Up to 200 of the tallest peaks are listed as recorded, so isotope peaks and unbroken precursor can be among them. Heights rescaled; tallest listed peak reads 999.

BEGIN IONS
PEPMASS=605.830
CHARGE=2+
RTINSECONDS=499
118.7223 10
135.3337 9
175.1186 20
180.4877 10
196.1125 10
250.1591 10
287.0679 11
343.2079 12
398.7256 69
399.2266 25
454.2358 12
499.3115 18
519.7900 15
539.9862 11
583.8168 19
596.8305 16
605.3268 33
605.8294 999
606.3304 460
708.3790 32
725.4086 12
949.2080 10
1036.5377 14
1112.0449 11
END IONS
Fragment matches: 175.12 y1, 343.21 y3, 499.31 y4, 725.41 y6, 398.73 y7^2+, 519.79 y9^2+, 1036.54 b10, 708.38 y6-NH3, 454.24 y8-H2O^2+, 596.83 prec-H2O^2+, 605.83 prec^2+, 399.23 y7^2+ M+1, 606.33 prec^2+ M+1
Hits:
* ATLEAPERPAR (prob. 99%)
PTMs: none; Molecular formula: C51H87N17O17; Theoretical neutral mass: 1209.6466 Da; Matched intensity: 92%; Backbone bonds with an ion: 6 of 10; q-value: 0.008; Taxon: Eubacterium maltosivorans; Neutral mass: 1209.645 Da

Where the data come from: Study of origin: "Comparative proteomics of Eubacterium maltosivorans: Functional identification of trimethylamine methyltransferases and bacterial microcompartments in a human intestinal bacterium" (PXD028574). Biological source: Eubacterium maltosivorans. Conditions of this sample: material: cells; medium: basal medium with 2.5 g/L peptone and 2.5 g/L yeast extract; treatment: betaine; dose: 20 mM; time: late exponential phase. Digested with trypsin. Run on Orbitrap Exploris 480, fragmented with HCD.